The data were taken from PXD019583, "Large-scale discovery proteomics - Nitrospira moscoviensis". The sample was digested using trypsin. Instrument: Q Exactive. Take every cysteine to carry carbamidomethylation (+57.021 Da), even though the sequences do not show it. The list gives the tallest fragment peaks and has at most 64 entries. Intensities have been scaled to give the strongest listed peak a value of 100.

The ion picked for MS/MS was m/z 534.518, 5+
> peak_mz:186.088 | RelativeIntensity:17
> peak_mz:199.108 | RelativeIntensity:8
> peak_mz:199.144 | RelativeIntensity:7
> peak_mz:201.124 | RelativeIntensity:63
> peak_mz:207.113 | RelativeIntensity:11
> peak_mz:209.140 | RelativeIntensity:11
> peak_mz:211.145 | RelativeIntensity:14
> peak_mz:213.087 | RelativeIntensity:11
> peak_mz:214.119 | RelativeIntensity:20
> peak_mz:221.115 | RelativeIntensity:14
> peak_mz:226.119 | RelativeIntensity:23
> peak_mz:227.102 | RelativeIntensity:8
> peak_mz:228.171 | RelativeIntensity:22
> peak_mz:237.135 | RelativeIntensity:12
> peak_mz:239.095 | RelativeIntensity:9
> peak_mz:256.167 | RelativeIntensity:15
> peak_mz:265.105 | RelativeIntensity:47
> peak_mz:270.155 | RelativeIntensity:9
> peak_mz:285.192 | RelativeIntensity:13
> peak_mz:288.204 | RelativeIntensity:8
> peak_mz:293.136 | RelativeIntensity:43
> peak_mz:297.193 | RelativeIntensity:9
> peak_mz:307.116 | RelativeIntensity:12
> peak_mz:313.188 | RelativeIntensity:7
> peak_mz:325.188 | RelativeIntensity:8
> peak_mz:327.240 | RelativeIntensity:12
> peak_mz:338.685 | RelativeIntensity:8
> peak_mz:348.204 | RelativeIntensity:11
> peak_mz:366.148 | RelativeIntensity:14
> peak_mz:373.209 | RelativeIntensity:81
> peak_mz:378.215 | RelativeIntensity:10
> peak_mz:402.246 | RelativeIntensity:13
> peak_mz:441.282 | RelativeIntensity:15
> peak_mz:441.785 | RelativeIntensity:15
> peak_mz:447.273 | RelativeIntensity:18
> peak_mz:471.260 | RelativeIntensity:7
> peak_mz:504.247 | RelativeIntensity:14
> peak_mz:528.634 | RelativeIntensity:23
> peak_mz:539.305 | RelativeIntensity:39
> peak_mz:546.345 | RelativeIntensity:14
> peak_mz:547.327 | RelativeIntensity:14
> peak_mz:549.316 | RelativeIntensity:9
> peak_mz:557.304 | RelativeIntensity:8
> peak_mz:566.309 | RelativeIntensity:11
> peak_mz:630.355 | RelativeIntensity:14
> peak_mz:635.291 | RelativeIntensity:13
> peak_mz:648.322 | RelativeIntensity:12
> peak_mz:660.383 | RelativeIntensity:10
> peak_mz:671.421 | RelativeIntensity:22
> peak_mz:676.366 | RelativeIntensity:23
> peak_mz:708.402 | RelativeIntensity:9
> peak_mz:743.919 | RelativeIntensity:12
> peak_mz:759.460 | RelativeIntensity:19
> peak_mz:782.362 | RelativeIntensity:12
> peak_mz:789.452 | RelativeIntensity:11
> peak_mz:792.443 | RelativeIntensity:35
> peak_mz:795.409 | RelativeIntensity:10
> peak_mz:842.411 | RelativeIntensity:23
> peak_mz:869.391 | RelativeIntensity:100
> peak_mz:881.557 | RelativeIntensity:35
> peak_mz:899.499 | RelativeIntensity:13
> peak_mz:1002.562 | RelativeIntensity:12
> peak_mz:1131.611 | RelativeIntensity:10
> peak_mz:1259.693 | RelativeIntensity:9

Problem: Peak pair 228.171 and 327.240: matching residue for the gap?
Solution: They sit 99.069 apart, and that matches valine (V) (residue mass 99.068).

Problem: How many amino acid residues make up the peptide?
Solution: 26 amino acid residues.

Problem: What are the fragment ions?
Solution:
* 211.145 = b(2)-17
* 214.119 = internal-VGG
* 226.119 = internal-PAG
* 228.171 = b(2)
* 256.167 = internal-VVG
* 270.155 = y(4)^2+
* 285.192 = internal-GVK
* 288.204 = y(2)
* 313.188 = internal-VVGG
* 325.188 = internal-GVPA
* 327.240 = b(3)
* 338.685 = y(5)^2+
* 348.204 = internal-PIH
* 402.246 = y(3)
* 447.273 = internal-VPIH
* 528.634 = y(15)^3+
* 539.305 = y(4)
* 546.345 = internal-PIHVV
* 557.304 = y(10)-18^2+
* 566.309 = y(10)^2+
* 630.355 = y(11)^2+
* 676.366 = y(5)
* 708.402 = y(13)^2+
* 743.919 = y(14)^2+
* 789.452 = y(6)
* 792.443 = y(15)^2+
* 1002.562 = y(9)
* 1131.611 = y(10)
* 1259.693 = y(11)

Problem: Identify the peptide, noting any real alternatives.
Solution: VKVPIHVVGGVPAGVKEGGVLHHNLR
Match confidence: 99%
Next best: n/a

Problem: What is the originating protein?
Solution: Large ribosomal subunit protein bL25 (rplY, A0A0K2G7Z5), residues 106 to 131.

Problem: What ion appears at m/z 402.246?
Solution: The annotation at m/z 402.246 is y(3), which stands for the last 3 residues (NLR), charge 1+.